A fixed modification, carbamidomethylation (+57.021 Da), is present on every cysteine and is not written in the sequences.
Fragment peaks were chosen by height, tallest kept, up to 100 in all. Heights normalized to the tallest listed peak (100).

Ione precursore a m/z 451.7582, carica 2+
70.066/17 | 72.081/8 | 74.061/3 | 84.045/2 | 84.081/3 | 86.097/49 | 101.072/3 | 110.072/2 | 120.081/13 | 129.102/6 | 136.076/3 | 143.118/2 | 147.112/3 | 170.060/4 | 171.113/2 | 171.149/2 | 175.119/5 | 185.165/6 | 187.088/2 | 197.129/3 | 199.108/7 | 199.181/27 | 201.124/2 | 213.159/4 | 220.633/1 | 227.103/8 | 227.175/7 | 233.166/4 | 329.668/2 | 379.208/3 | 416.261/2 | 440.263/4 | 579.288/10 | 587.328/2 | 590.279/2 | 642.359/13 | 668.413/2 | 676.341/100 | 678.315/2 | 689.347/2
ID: LLPEAFGR - leaning
Assignments: 70.066 is imm(P), 84.045 is imm(E-H2O), 86.097 is imm(L/I), 120.081 is imm(F), 175.119 is y1, 199.108 is int. PE-CO, 199.181 is a2, 227.103 is int. PE, 227.175 is b2, 329.668 is y6-H2O++, 379.208 is y3, 579.288 is y5, 676.341 is y6

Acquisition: This sample is of Arabidopsis thaliana origin. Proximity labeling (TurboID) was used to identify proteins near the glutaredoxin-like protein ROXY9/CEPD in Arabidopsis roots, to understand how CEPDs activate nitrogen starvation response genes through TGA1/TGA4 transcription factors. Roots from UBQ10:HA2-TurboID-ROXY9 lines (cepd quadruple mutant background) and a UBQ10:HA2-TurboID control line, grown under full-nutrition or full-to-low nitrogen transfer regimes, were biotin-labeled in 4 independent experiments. The peptides result from digestion with trypsin. MS instrument: Q Exactive HF. Fragment peaks have been charge-reduced to 1+ wherever their charge could be determined.